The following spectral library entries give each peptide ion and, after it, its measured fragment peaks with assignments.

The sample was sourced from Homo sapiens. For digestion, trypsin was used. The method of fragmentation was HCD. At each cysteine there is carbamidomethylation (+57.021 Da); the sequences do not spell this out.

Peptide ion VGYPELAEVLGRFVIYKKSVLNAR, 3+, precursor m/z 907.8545
129.102 15 a2
136.076 52 imm. Y
175.119 6 y1
275.138 6
292.166 20 a3
320.161 10 b3
340.187 10 internal PEL
360.198 9 y3
394.244 8 y7²⁺
458.291 10 y8²⁺
473.283 18 y4
539.823 13 y9²⁺
572.351 15 y5
596.364 11 y10²⁺
606.344 5
659.386 82 y6
716.389 10 b13²⁺
766.421 6
787.479 81 y7
801.471 60 y21³⁺
801.804 100 y21³⁺+i
825.994 12 y14²⁺
855.824 10 y22³⁺
856.158 28 y22³⁺+i
875.166 12
882.545 8 y15²⁺
883.036 10
902.186 14 p-NH3³⁺
915.575 17 y8
932.071 12 y16²⁺
996.591 11 y17²⁺
1032.103 38
1078.638 19 y9
1088.659 9 y19²⁺
1153.175 6 y20²⁺
1191.717 12 y10
1193.720 7
1201.706 46 y21²⁺
1203.687 7
1643.923 9 b15
Estimated confidence: very high

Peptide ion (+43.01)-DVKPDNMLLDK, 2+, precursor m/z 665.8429
104.053 2 imm. M
120.081 3
129.102 100 y1-H2O
130.086 7 y1-NH3
147.113 11 y1
159.040 2 b1
178.053 2
187.108 2
213.087 2
226.119 2
228.171 3
244.130 2 y2-H2O
262.140 9 y2
271.129 3
294.182 4
327.130 11 internal PDN
354.166 3
359.175 1 internal NML
361.118 2 internal DNM
372.177 2
375.224 4 y3
382.173 4
395.230 2
430.176 5
441.145 2
458.171 10 internal PDNM
488.308 3 y4
526.234 2
543.260 6
554.228 3
571.256 7 internal PDNML
586.266 1
656.346 2
684.338 2 internal PDNMLL
712.327 2 b6
733.392 3 y6
799.368 3
848.421 2 y7
927.461 1 y8-H2O
945.472 15 y8
Estimated confidence: very high

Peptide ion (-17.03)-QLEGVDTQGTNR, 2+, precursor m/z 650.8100
120.082 12
129.102 20
136.076 16
147.113 12
158.117 22
172.133 22
175.119 19 y1
186.076 14
187.071 21 internal EG
188.128 9
197.127 19 a2
201.123 13
202.144 9
225.123 15 b2
226.082 8
228.098 13
243.109 16
245.124 11
354.167 9 b3
356.156 22
357.140 10
373.197 9
393.177 9 b4-H2O
411.186 34 b4
428.180 12
447.229 21 y4
482.261 14
522.765 10
551.262 9
575.297 15 y5
676.341 31 y6
773.349 10 y7-H2O
791.363 100 y7
844.452 29
845.441 36
943.521 14
944.515 16
947.451 20 y9
992.452 8
1038.458 8
Estimated confidence: very high